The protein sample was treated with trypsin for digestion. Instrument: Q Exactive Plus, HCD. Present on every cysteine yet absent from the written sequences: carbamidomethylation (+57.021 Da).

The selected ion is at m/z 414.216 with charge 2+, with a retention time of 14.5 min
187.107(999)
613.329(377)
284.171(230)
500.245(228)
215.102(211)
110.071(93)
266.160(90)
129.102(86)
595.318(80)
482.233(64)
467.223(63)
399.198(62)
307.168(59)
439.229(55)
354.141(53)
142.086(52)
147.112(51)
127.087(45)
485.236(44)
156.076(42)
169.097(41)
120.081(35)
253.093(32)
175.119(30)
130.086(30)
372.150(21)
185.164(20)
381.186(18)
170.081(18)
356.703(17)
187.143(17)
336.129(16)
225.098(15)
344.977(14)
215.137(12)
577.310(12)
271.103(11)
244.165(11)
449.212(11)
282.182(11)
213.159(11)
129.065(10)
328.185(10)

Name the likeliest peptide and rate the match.
DVITDHK, confident

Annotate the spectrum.
110.071 = immonium H | 129.102 = y1-H2O | 130.086 = y1-NH3 | 147.112 = y1 | 185.164 = int VI-CO | 187.107 = a2 | 187.143 = int IT-CO | 213.159 = int VI | 215.102 = b2 | 215.137 = int IT | 225.098 = int DH-CO | 253.093 = int DH | 266.160 = y2-H2O | 284.171 = y2 | 307.168 = y5^2 | 328.185 = b3 | 336.129 = int TDH-H2O | 354.141 = int TDH | 356.703 = y6^2 | 381.186 = y3-H2O | 399.198 = y3 | 467.223 = int ITDH | 482.233 = y4-H2O | 500.245 = y4 | 595.318 = y5-H2O | 613.329 = y5